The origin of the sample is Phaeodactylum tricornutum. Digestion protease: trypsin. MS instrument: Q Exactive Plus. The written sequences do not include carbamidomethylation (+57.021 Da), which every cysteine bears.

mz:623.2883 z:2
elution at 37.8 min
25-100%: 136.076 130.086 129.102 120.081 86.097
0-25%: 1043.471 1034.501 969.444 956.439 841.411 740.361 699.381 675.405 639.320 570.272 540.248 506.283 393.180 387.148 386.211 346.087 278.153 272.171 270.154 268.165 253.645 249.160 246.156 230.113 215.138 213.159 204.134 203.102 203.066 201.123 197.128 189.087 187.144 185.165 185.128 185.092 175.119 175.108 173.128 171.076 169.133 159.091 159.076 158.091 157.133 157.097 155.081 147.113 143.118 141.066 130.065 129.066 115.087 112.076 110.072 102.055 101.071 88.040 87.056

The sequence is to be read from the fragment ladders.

Charge 2+ and m/z 623.2883 put the neutral mass of the precursor at 1244.562 Da.

y series, read from the C-terminus, beginning at water plus a proton (19.018):
y1 147.113: +128.095 = K
y2 278.153: +131.040 = M
y3 393.180: +115.027 = D
y4 540.248: +147.068 = F
y5 639.320: +99.072 = V
y6 740.361: +101.041 = T
y7 841.411: +101.050 = T
y8 956.439: +115.028 = D
y9 1043.471: +87.032 = S
End of the y ladder to MH+: 202.10 = maybe T + T

Together the steps give <202.10>SDTTVFDMK, with each open stretch written as its mass.

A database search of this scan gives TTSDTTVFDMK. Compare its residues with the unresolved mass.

- TT: calculated 202.095, observed 202.10
Peptide mass: 1244.559 Da (calculated).

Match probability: 99%
Fragment ions:
- y1+, 147.113
- y2+, 278.153
- y3+, 393.180
- y4+, 540.248
- y5+, 639.320
- y6+, 740.361
- y7+, 841.411
- y8+, 956.439
- y9+, 1043.471
- b2+, 203.102
- y1-H2O+, 129.102
- y1-NH3+, 130.086
- b2-H2O+, 185.092
- b4-H2O+, 387.148
- a2+, 175.108
- imm(D), 88.040
- imm(F), 120.081